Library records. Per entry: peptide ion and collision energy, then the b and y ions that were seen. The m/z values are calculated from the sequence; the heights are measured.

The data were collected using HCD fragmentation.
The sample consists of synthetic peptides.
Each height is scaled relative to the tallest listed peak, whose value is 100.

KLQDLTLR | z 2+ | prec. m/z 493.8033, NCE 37
175.119 28 y1
242.186 8 b2
288.203 7 y2
370.245 3 b3
389.251 12 y3
502.335 57 y4
617.362 37 y5
699.404 1 b6
745.420 100 y6
858.504 84 y7

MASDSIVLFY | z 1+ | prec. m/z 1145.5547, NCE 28
203.085 6 b2
329.150 23 y2
405.144 36 b4
442.234 2 y3
492.176 29 b5
605.260 71 b6
654.386 1 y5
704.328 100 b7
741.418 1 y6
817.412 43 b8
964.481 17 b9

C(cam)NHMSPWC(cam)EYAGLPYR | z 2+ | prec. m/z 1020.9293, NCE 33
175.119 12 y1
275.081 6 b2
412.140 98 b3
435.235 34 y3
543.180 27 b4
605.341 17 y5
630.212 30 b5
676.378 7 y6
839.441 21 y7
883.893 14 y14++
968.484 6 y8
1128.514 16 y9
1314.594 12 y10
1411.646 100 y11
1498.678 59 y12
1629.719 17 y13

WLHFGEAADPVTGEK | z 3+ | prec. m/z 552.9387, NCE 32
147.113 12 y1
276.155 3 y2
315.676 56 y6++
333.177 13 y3
373.190 6 y7++
385.685 4 b6++
421.203 9 b7++
434.225 49 y4
437.230 17 b3
456.722 2 b8++
514.235 5 b9++
533.293 20 y5
584.298 9 b4
630.346 100 y6
641.319 3 b5
679.323 1 y13++
745.373 25 y7
770.362 16 b6
816.410 9 y8
841.399 31 b7
887.447 3 y9
912.436 10 b8
1027.463 13 b9

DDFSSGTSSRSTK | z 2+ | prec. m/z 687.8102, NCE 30
147.113 30 y1
231.061 20 b2
378.130 37 b3
455.733 12 y9++
465.162 9 b4
499.249 47 y10++
572.783 82 y11++
578.326 9 y5
630.297 34 y12++
665.358 25 y6
766.405 12 y7
823.427 61 y8
910.459 100 y9
997.491 77 y10

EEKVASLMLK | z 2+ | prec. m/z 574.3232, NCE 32
147.113 66 y1
259.092 6 b2
260.197 38 y2
387.187 4 b3
391.237 16 y3
445.281 33 y8++
486.256 12 b4
504.321 8 y4
509.802 5 y9++
557.293 6 b5
591.353 26 y5
662.391 100 y6
757.409 6 b7
761.459 64 y7
888.450 6 b8
889.554 20 y8
1001.534 5 b9

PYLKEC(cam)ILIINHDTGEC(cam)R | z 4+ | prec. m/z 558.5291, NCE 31
175.119 38 y1
261.123 44 b2
335.150 41 y2
396.191 17 b6++
437.677 51 y7++
452.733 23 b7++
494.699 46 y8++
502.302 5 b4
509.276 20 b8++
521.214 24 y4
537.285 9 b13+++
551.241 56 y9++
565.818 7 b9++
607.783 68 y10++
619.970 28 y15+++
622.261 100 y5
657.664 28 y16+++
664.325 62 y11++
712.019 29 y17+++
720.867 6 y12++
737.288 88 y6
791.376 9 b6
800.882 15 y13++
865.403 25 y14++
874.347 32 y7
904.460 32 b7
929.451 8 y15++
988.390 27 y8
1017.544 9 b8
1101.474 7 y9
1130.628 6 b9

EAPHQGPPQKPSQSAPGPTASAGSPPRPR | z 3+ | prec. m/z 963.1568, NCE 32
272.172 6 y2
435.199 13 b4
563.257 12 b5
597.323 10 y12++
620.279 16 b6
674.360 42 y14++
909.466 24 y19++
973.514 6 y20++
1070.538 7 b10
1086.069 10 y22++
1134.596 57 y23++
1163.107 100 y24++
1227.136 36 y25++
1295.665 12 y26++
1344.192 6 y27++
1347.713 6 y14
1540.750 9 b15

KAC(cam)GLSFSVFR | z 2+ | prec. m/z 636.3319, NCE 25
175.119 25 y1
200.139 37 b2
322.187 11 y2
360.170 18 b3
417.191 4 b4
508.288 15 y4
530.276 25 b5
536.766 25 y9++
572.284 11 y10++
617.308 8 b6
655.356 22 y5
742.388 67 y6
764.376 5 b7
855.472 15 y7
912.494 64 y8
950.476 11 b9
1072.524 93 y9
1097.545 12 b10
1143.562 100 y10

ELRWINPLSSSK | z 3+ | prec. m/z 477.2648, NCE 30
147.113 6 y1
234.145 10 y2
309.676 53 y6++
321.177 12 y3
399.235 9 b3
406.724 5 b6++
408.209 67 y4
521.293 27 y5
585.314 18 b4
594.330 7 y10++
618.346 100 y6
650.872 3 y11++
698.398 22 b5
732.389 13 y7
812.441 40 b6